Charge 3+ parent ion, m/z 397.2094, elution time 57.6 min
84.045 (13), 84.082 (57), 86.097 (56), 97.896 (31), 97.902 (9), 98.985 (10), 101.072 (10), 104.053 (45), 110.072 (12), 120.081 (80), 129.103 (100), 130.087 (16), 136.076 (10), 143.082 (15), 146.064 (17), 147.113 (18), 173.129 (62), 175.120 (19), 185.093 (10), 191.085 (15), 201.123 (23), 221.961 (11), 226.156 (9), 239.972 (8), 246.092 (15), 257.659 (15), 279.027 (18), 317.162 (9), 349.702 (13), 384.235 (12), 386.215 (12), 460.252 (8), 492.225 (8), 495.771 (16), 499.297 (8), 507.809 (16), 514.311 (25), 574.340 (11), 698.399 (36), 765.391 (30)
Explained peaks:
- 84.082: K-NH3 immonium
- 104.053: M immonium
- 120.081: F immonium
- 129.103: y(1)-H2O
- 130.087: y(1)-NH3
- 147.113: y(1)
- 246.092: internal-GGM
- 257.659: y(5)(2+)
- 349.702: y(7)(2+)
- 492.225: b(5)
- 514.311: y(5)
- 698.399: y(7)
Suggested sequence: FGGMVPSPGGRK (good)
Modifications: none
Chemical formula: C52H84N16O14S
Theoretical neutral mass: 1188.6074 Da
Precursor mass error: -0.8 ppm
Matched intensity: 47%
Bond coverage: 3 of 11
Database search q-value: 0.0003
Observed mass: 1188.606 Da

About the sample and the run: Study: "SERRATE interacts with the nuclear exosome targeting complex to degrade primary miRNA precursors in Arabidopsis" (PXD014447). Origin (species): Arabidopsis thaliana. Cleaved with trypsin. MS instrument: Q Exactive.